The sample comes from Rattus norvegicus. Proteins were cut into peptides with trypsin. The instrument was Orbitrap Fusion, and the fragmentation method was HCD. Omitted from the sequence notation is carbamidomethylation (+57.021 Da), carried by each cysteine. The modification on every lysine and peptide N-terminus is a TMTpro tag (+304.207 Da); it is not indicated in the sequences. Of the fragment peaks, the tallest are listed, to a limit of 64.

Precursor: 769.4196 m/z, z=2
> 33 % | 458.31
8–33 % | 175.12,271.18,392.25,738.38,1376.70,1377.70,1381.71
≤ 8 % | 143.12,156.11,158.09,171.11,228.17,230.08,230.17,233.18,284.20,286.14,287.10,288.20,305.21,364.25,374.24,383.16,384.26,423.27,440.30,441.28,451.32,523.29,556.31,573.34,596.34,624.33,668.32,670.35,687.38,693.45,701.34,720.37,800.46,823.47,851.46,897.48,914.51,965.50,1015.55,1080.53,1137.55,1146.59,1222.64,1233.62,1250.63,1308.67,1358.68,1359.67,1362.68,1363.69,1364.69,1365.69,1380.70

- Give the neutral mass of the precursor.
  Result 1536.825 Da; calc: (m/z − 1.00728) × 2.

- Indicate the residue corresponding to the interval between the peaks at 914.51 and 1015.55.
  The residue mass of threonine (T) is 101.05, which matches the gap of 101.04.

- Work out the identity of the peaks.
  y1 +R 175.12, y2 +L 288.20, y4 +GL 458.31, y5 +D 573.34, y6 +N 687.38, y7 +I 800.46, y8 +N 914.51, y9 +T 1015.55, y10 +M 1146.59, b1 +S 392.25, b2 +M 523.29, b3 +T 624.33, b4 +N 738.38, b5 +I 851.46, b6 +N 965.50, b7 +D 1080.53, b8 +G 1137.55, b9 +L 1250.63, y1-NH3 158.09, y2-NH3 271.18, y3-NH3 384.26, y4-H2O 440.30, y4-NH3 441.28, y5-NH3 556.31, y6-NH3 670.35, y8-NH3 897.48, b4-H2O 720.37, a1 364.25, a3 596.34, a5 823.47, a9 1222.64, int(GL-CO) 143.12, int(GL) 171.11, int(ND) 230.08, int(GLL) 284.20, int(DGL) 286.14, int(NDG) 287.10, cleaved tag 305.21

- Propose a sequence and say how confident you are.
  {"SMTNINDGLLR": "99%"}

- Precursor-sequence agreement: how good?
  The calculated m/z is 769.4200, so the error is -0.5 ppm.

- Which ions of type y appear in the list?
  y1, y2, y4, y5, y6, y7, y8, y9 and y10.

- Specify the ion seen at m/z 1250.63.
  m/z 1250.63: b9, the first 9 residues (SMTNINDGL), charge 1+.

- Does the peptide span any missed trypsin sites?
  No, none.